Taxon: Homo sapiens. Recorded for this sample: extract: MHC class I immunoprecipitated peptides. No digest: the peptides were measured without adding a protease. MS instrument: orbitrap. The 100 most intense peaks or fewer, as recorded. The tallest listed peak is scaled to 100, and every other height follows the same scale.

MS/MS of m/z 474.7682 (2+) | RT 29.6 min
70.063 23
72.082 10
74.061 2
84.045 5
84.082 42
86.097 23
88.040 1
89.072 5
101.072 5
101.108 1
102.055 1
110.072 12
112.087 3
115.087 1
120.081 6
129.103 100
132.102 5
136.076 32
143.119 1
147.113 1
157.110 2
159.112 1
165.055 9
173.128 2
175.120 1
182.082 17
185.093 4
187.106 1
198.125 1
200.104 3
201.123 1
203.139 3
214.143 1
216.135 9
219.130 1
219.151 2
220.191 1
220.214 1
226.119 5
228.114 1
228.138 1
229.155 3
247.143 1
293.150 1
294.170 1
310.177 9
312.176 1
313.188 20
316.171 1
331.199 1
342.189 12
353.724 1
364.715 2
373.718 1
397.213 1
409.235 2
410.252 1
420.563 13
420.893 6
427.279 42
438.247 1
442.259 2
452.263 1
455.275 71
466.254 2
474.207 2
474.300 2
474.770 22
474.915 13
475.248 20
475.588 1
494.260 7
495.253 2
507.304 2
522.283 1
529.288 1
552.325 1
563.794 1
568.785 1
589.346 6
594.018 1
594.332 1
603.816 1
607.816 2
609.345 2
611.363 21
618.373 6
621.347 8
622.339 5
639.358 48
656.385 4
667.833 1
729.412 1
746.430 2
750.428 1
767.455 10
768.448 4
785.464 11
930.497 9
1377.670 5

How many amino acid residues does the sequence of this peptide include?
8 residues.

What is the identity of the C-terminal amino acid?
Tyrosine, Y.

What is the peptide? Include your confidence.
RGQIPSKY (near certain, 99%)

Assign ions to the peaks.
ion	m/z
imm P	70.063
imm Q-NH3	84.045
imm K-NH3	84.082
imm L/I	86.097
imm Q	101.072
imm K	101.108
imm R-NH3	112.087
imm Y	136.076
y(1)	182.082
b(4)^2+	228.138
y(2)-NH3	293.150
y(2)	310.177
PSK internal	313.188
b(3)	342.189
y(3)	397.213
a(4)	427.279
b(4)-NH3	438.247
b(4)	455.275
parent-NH3^2+	466.254
parent^2+	474.770
y(4)	494.260
b(5)	552.325
a(6)	611.363
b(6)-H2O	621.347
b(6)-NH3	622.339
b(6)	639.358
b(7)-NH3	750.428
b(7)	767.455

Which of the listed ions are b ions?
b3, b4, b5, b6 and b7.

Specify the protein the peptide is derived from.
Disks large homolog 5 (DLG5, Q8TDM6), residues 1648 to 1655.

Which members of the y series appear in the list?
y1, y2, y3 and y4.